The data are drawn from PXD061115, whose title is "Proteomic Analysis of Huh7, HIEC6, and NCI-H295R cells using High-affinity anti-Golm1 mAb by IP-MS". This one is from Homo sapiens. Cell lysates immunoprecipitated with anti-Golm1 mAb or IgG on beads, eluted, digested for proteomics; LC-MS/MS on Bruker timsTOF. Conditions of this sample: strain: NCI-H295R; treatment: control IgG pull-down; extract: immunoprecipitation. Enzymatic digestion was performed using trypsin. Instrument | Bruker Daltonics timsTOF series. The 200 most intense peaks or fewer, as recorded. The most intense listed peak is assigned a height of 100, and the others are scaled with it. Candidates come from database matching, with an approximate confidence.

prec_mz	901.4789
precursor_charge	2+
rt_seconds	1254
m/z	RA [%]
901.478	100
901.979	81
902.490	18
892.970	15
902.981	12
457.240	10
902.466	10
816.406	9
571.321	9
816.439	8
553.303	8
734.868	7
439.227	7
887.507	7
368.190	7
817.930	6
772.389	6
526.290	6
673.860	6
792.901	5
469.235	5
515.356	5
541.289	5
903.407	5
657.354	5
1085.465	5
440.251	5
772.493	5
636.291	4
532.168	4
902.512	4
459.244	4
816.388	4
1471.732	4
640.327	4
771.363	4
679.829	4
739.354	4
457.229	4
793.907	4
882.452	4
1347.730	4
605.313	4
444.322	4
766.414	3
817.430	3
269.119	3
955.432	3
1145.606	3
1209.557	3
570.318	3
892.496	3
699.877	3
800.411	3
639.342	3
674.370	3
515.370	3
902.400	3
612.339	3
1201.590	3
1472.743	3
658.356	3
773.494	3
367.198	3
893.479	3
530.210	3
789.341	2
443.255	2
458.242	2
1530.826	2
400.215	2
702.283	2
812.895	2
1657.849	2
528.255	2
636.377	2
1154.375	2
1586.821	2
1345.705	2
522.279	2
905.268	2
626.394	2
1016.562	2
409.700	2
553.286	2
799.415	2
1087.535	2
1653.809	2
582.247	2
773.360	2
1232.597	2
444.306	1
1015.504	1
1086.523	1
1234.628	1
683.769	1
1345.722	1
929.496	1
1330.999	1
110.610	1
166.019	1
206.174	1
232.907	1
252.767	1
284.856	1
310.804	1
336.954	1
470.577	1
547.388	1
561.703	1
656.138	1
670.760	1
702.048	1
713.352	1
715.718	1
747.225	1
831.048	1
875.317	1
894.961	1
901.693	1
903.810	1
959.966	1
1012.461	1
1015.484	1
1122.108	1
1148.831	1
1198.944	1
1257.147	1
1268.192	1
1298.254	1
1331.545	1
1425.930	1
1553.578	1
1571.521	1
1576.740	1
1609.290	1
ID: GITNALSEEDKEALIAK (99%)
Formula: C77H132N20O29 | Explained intensity: 53% | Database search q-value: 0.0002 | Protein match: Bifunctional glutamate/proline--tRNA ligase (EPRS1, P07814) | Location: 1310-1326 | Cleavage: one end was not made by the enzyme
Fragment assignments: b4-H2O+ (368.190), b5-H2O+ (439.227), y4+ (444.322), b5+ (457.240), b5+ isotope (458.242), y5+ (515.356), b6-NH3+ (553.303), b6+ (570.318), y6-H2O+ (626.394), b7-H2O+ (639.342), b7-NH3+ (640.327), b7+ (657.354), b7+ isotope (658.356), b13++ (679.829), y13-H2O++ (699.877), y7+ (772.493), y7+ isotope (773.494), b15++ (792.901), y15++ (816.439), y8+ (887.507), precursor-NH3++ (892.970), precursor-NH3++ isotope (893.479), precursor++ (901.478), precursor++ isotope (901.979), b10-H2O+ (1012.461), y9+ (1016.562), y10+ (1145.606), y12+ (1345.722), b14+ (1471.732), b14+ isotope (1472.743), y14+ (1530.826)